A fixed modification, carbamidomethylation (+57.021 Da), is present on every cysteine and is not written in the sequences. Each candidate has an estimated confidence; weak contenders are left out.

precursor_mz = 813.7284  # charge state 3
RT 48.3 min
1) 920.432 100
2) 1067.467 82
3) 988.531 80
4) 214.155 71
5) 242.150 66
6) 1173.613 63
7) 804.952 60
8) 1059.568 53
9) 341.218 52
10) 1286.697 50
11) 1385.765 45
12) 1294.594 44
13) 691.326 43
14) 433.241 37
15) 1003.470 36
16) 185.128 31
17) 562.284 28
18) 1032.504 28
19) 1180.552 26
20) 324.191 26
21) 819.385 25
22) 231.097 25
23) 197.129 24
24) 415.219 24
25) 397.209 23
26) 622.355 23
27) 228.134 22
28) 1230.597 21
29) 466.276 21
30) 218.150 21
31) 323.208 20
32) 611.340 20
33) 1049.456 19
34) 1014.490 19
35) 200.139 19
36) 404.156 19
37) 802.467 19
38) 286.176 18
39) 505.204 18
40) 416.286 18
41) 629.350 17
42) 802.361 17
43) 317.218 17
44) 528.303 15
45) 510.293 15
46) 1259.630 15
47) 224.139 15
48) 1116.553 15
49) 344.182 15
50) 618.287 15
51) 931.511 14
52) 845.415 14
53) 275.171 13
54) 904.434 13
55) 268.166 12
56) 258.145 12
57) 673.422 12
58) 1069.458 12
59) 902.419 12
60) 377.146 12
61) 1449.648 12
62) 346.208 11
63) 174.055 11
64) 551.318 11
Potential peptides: {"LATELTGW(diox)QINIM(ox)TQEESAQK": "85%"}
Mods: dioxidation on W8 and oxidation on M13 | Error: -0.1 ppm | Matched intensity: 63% | Source protein: Transcription termination/antitermination protein NusA (nusA, Q0K9B8) | Protein's organism: Cupriavidus necator
Ion assignments: 275.171 -> y2, 346.208 -> y3, 433.241 -> y4, 562.284 -> y5, 691.326 -> y6, 819.385 -> y7, 920.432 -> y8, 1067.467 -> y9, 1180.552 -> y10, 1294.594 -> y11, 185.128 -> b2, 286.176 -> b3, 415.219 -> b4, 528.303 -> b5, 629.350 -> b6, 904.434 -> b8, 1032.504 -> b9, 1259.630 -> b11, 258.145 -> y2-NH3, 802.361 -> y7-NH3, 902.419 -> y8-H2O, 1003.470 -> y9-CH4SO, 1049.456 -> y9-H2O, 1116.553 -> y10-CH4SO, 1230.597 -> y11-CH4SO, 268.166 -> b3-H2O, 397.209 -> b4-H2O, 510.293 -> b5-H2O, 611.340 -> b6-H2O, 1014.490 -> b9-H2O, 200.139 -> int. IN-CO, 214.155 -> int. QI-CO, 228.134 -> int. IN, 231.097 -> int. TE, 242.150 -> int. QI, 341.218 -> int. INI, 344.182 -> int. TEL, 377.146 -> int. TGW(diox), 404.156 -> int. GW(diox)Q, 505.204 -> int. TGW(diox)Q

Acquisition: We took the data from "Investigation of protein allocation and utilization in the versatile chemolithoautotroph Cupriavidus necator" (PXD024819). The biological source of the sample is Cupriavidus necator H16. Experimental condition: strain: H16 (DSM 428); genome: GCA_000009285.2; material: whole cells; setting: chemostat steady state; medium: minimal medium, ammonium limitation (fructose carbon source); dilution rate: 0.20 per hour. Enzyme used for proteolysis: trypsin. MS2 spectra: HCD, acquired on Q Exactive HF.